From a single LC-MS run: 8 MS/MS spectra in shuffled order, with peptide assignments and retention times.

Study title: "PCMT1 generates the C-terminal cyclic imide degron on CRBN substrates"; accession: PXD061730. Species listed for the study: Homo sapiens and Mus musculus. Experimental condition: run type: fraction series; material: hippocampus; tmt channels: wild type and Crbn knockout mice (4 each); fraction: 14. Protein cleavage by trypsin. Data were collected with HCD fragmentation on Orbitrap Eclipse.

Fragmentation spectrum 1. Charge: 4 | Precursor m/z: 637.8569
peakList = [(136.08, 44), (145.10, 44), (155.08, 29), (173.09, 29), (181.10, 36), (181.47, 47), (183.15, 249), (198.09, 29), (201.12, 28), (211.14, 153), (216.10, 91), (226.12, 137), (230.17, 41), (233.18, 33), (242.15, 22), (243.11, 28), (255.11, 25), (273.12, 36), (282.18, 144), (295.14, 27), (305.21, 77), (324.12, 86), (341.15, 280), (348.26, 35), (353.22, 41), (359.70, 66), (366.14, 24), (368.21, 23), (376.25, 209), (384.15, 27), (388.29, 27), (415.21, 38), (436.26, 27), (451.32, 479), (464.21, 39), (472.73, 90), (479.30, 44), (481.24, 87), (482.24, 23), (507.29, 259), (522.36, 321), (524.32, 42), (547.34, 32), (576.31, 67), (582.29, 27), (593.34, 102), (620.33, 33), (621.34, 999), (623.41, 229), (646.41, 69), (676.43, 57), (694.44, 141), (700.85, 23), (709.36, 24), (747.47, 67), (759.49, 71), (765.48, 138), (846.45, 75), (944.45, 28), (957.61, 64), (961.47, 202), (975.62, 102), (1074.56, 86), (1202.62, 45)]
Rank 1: (+304.21)-AMNPQDLQNTGVPIAATAK(+304.21) (almost certain, 99%)
Fragment matches: int(AT-CO) at 145.10, int(AT-H2O) at 155.08, int(AT) at 173.09, int(PI-CO) at 183.15, int(NT-H2O) at 198.09, int(PI) at 211.14, int(NT) at 216.10, int(PQ) at 226.12, int(LQ) at 242.15, int(QN) at 243.11, int(NTG-H2O) at 255.11, int(NTG) at 273.12, int(PIA) at 282.18, whole tag at 305.21, int(PQD) at 341.15, a1 at 348.26, int(PIAA) at 353.22, b1 at 376.25, y1 at 451.32, a2 at 479.30, b2 at 507.29, y2 at 522.36, int(PQDLQ) at 582.29, a3 at 593.34, b3 at 621.34, y3 at 623.41, y4-H2O at 676.43, y4 at 694.44, y5-H2O at 747.47, y5 at 765.48, b5 at 846.45, b6-NH3 at 944.45, y7-H2O at 957.61, b6 at 961.47, y7 at 975.62, b7 at 1074.56, b8 at 1202.62
Recorded at 113.8 min

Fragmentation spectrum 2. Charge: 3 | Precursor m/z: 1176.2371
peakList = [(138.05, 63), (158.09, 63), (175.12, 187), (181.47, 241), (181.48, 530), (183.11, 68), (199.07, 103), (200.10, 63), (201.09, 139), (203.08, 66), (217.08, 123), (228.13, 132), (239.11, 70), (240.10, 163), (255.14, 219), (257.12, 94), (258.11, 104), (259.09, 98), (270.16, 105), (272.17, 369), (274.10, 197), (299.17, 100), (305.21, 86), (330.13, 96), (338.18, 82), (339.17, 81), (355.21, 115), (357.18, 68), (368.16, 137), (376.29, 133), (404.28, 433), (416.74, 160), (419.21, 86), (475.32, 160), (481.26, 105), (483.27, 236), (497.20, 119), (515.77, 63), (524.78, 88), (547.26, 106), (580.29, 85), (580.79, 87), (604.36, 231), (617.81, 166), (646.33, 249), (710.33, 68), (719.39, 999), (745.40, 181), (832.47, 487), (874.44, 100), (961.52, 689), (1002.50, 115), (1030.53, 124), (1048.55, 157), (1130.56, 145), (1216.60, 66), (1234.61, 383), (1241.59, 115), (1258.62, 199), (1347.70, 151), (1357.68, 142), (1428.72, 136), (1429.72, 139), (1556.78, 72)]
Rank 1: (+304.21)-VAEDLESEGLMAEEVQAVQQQEVYGAM(+15.99)PR (almost certain, 99%)
Fragment matches: y1-NH3 at 158.09, y1 at 175.12, int(ES-H2O) at 199.07, int(QA) at 200.10, int(AE) at 201.09, int(MA) at 203.08, int(ES) at 217.08, int(VQ) at 228.13, int(QE-H2O) at 240.10, y2-NH3 at 255.14, int(QQ) at 257.12, int(QE) at 258.11, int(EE) at 259.09, y2 at 272.17, int(SEG) at 274.10, int(VQA) at 299.17, whole tag at 305.21, int(AEE) at 330.13, int(EVQ-H2O) at 339.17, y3-CH4SO at 355.21, int(EVQ) at 357.18, a1 at 376.29, b1 at 404.28, y3 at 419.21, b2 at 475.32, y5-CH4SO at 483.27, y5 at 547.26, b3 at 604.36, y6-CH4SO at 646.33, y6 at 710.33, b4 at 719.39, y7-CH4SO at 745.40, b5 at 832.47, y8-CH4SO at 874.44, b6 at 961.52, y9-CH4SO at 1002.50, b7-H2O at 1030.53, b7 at 1048.55, y10-CH4SO at 1130.56, b9-H2O at 1216.60, b9 at 1234.61, y11-CH4SO at 1258.62, b10 at 1347.70, y12-CH4SO at 1357.68, y13-CH4SO at 1428.72, y13-CH4SO+i at 1429.72, y14-CH4SO at 1556.78
Recorded at 145.5 min

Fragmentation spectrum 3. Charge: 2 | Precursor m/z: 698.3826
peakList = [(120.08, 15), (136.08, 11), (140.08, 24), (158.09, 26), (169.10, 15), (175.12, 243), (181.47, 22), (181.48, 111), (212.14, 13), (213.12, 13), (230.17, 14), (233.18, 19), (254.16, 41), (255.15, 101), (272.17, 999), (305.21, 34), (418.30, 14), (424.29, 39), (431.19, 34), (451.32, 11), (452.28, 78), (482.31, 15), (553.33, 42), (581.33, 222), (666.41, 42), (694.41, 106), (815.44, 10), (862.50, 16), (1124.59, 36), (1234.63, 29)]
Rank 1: (+304.21)-FELPAFDPR (almost certain, 99%)
Fragment matches: imm. F at 120.08, y1-NH3 at 158.09, int(PA) at 169.10, y1 at 175.12, y2-H2O at 254.16, y2-NH3 at 255.15, y2 at 272.17, whole tag at 305.21, a1 at 424.29, int(PAFD) at 431.19, b1 at 452.28, a2 at 553.33, b2 at 581.33, a3 at 666.41, b3 at 694.41, y7 at 815.44, b5 at 862.50, b7 at 1124.59
Recorded at 128.8 min

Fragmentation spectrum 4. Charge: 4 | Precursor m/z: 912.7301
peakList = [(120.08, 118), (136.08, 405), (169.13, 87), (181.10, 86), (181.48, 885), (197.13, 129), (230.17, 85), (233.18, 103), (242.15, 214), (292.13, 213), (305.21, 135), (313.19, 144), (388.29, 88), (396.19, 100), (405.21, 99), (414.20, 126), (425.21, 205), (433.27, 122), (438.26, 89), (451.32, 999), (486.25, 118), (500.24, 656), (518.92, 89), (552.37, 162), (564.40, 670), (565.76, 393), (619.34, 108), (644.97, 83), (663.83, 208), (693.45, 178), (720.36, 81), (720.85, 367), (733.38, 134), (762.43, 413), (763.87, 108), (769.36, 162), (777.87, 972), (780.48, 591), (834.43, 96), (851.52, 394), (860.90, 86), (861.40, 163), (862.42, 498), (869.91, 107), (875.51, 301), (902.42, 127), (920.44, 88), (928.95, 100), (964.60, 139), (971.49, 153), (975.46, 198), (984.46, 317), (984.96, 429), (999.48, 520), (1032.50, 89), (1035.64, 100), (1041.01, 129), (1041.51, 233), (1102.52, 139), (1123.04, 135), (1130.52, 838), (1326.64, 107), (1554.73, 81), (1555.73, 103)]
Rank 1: (+304.21)-QGENEHMPVNNPSTQIYQLQALASELK(+304.21) (almost certain, 99%)
Fragment matches: imm. Y at 136.08, int(PV-CO) at 169.13, int(PV) at 197.13, int(QI) at 242.15, int(YQ) at 292.13, whole tag at 305.21, int(LQA) at 313.19, int(QIY) at 405.21, int(PSTQ) at 414.20, int(PVNN) at 425.21, b1 at 433.27, y1 at 451.32, b6^2 at 500.24, y2 at 564.40, b7^2 at 565.76, b3 at 619.34, b9^2 at 663.83, y3 at 693.45, b10^2 at 720.85, b4 at 733.38, b11-NH3^2 at 769.36, b11^2 at 777.87, y4 at 780.48, a5 at 834.43, y5 at 851.52, b13-H2O^2 at 860.90, b13-NH3^2 at 861.40, b5 at 862.42, b13^2 at 869.91, b14^2 at 920.44, y6 at 964.60, a6 at 971.49, b15-H2O^2 at 975.46, b15^2 at 984.46, b15^2+i at 984.96, b6 at 999.48, b16-NH3^2 at 1032.50, y7 at 1035.64, b16^2 at 1041.01, b16^2+i at 1041.51, a7 at 1102.52, b7 at 1130.52, b9 at 1326.64, b11 at 1554.73, b11+i at 1555.73
Recorded at 160.1 min

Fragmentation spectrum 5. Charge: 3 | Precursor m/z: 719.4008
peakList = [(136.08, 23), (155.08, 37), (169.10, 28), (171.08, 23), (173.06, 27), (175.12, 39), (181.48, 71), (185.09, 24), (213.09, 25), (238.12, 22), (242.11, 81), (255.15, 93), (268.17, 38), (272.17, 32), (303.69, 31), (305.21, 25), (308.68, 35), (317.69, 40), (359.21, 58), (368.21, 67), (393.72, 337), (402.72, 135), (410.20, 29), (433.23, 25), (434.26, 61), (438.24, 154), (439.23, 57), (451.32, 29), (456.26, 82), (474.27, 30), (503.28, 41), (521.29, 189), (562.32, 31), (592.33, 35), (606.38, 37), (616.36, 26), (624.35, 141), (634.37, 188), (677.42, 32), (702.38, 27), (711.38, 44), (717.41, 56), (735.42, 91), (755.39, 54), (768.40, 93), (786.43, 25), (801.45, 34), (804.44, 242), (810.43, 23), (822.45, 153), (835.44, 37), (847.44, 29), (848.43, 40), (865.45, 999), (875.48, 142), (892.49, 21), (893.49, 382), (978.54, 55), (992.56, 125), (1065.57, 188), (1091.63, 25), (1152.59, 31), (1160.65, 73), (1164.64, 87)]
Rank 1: (+304.21)-ESITSAVVSLPGSPAPSPR (almost certain, 99%)
Fragment matches: int(PG) at 155.08, int(PA) at 169.10, y1 at 175.12, int(SP) at 185.09, int(PGS) at 242.11, y2-NH3 at 255.15, int(LPG) at 268.17, y2 at 272.17, whole tag at 305.21, int(PGSPA) at 410.20, y9^2 at 433.23, b1 at 434.26, y4-H2O at 438.24, y4-NH3 at 439.23, y4 at 456.26, b2-H2O at 503.28, b2 at 521.29, a3 at 606.38, b3-H2O at 616.36, y6 at 624.35, b3 at 634.37, y7 at 711.38, b4-H2O at 717.41, b4 at 735.42, y8 at 768.40, b5-H2O at 804.44, b5 at 822.45, y9-H2O at 847.44, y9-NH3 at 848.43, y9 at 865.45, b6-H2O at 875.48, b6 at 893.49, y10 at 978.54, b7 at 992.56, y11 at 1065.57, b8 at 1091.63, b9-H2O at 1160.65, y12 at 1164.64
Recorded at 113.9 min

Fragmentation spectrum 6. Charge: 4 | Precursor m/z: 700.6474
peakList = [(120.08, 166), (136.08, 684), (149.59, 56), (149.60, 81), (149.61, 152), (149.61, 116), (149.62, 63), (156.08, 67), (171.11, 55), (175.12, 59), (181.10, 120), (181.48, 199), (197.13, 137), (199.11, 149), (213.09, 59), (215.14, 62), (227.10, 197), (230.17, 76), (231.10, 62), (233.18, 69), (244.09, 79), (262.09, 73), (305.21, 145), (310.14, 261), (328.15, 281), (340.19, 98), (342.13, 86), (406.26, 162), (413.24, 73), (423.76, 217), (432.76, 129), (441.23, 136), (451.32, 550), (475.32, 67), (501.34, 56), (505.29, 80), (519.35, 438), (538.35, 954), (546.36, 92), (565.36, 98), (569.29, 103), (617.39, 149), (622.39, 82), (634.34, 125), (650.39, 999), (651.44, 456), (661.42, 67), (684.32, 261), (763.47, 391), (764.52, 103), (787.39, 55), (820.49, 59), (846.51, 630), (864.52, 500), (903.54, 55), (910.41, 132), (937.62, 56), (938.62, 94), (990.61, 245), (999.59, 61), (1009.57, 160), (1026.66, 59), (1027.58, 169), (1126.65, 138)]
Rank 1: (+304.21)-TLMITYVPTEIQDPEIISK(+304.21) (almost certain, 99%)
Fragment matches: imm. Y at 136.08, int(PT-CO) at 171.11, int(PT-H2O) at 181.10, int(VP) at 197.13, int(PT) at 199.11, int(DP) at 213.09, int(IT) at 215.14, int(PE) at 227.10, int(TE) at 231.10, int(QD) at 244.09, whole tag at 305.21, int(PTE-H2O) at 310.14, int(PTE) at 328.15, int(PEI) at 340.19, int(DPE) at 342.13, b1 at 406.26, int(PTEI) at 441.23, y1 at 451.32, b2-H2O at 501.34, b2 at 519.35, y2 at 538.35, int(PTEIQ) at 569.29, a3 at 622.39, b3 at 650.39, y3 at 651.44, int(PTEIQD) at 684.32, b4 at 763.47, y4 at 764.52, b5-H2O at 846.51, b5 at 864.52, y6 at 990.61, a6 at 999.59, b6-H2O at 1009.57, b6 at 1027.58, b7 at 1126.65
Recorded at 151.0 min

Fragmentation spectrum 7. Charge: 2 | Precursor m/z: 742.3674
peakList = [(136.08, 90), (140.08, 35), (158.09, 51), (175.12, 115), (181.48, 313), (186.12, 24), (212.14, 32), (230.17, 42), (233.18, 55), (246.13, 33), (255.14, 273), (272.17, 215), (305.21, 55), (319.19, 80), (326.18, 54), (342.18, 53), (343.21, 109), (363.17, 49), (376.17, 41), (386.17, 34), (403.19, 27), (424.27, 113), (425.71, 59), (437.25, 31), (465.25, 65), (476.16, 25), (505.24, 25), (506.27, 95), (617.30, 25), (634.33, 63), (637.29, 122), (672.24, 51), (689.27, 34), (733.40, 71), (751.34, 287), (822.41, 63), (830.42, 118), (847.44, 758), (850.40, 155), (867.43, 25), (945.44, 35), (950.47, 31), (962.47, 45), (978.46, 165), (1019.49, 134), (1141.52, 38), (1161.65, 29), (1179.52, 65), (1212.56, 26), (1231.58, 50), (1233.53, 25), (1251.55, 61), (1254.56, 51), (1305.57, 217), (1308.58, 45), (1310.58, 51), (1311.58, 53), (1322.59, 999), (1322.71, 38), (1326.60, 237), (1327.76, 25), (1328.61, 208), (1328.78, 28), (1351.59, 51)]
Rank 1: (+304.21)-C(+57.02)GDNVQYAPR (almost certain, 99%)
Fragment matches: imm. Y at 136.08, y1-NH3 at 158.09, y1 at 175.12, y2-NH3 at 255.14, y2 at 272.17, whole tag at 305.21, y3-NH3 at 326.18, int(NVQ) at 342.18, y3 at 343.21, int(QYA) at 363.17, int(GDNV) at 386.17, a1 at 437.25, b1 at 465.25, int(NVQY) at 505.24, y4 at 506.27, y5-NH3 at 617.30, y5 at 634.33, b3 at 637.29, y6 at 733.40, b4 at 751.34, a5 at 822.41, y7-NH3 at 830.42, y7 at 847.44, b5 at 850.40, y8-NH3 at 945.44, a6 at 950.47, y8 at 962.47, b6 at 978.46, y9 at 1019.49, b7 at 1141.52, b8 at 1212.56
Recorded at 57.9 min

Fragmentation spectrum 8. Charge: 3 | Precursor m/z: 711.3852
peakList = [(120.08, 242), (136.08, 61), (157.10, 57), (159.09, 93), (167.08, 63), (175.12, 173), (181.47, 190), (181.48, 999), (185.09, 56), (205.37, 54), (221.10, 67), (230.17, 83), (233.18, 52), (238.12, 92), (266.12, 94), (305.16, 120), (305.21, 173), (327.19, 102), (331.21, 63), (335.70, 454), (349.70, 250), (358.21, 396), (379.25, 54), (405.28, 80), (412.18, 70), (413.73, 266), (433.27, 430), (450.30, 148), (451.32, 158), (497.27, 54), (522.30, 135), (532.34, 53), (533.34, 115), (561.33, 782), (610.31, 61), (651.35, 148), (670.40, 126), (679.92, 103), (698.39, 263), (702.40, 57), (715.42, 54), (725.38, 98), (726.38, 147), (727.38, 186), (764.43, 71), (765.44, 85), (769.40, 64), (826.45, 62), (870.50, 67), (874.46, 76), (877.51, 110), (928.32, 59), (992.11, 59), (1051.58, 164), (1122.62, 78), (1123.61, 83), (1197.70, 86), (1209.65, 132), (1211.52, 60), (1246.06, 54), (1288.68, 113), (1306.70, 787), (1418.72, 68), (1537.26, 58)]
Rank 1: (+304.21)-QQHQPSASSILESLFR (almost certain, 99%)
Fragment matches: imm. F at 120.08, int(PS-CO) at 157.10, int(PS-H2O) at 167.08, y1 at 175.12, int(PS) at 185.09, int(QH) at 266.12, y2-NH3 at 305.16, whole tag at 305.21, b3^2 at 349.70, a1 at 405.28, b4^2 at 413.73, b1 at 433.27, y4 at 522.30, a2 at 533.34, b2 at 561.33, y5 at 651.35, a3 at 670.40, b3 at 698.39, y6 at 764.43, b4 at 826.45, y7 at 877.51, y9 at 1051.58, y10 at 1122.62, y10+i at 1123.61, y11 at 1209.65, y12-H2O at 1288.68, y12 at 1306.70
Recorded at 155.1 min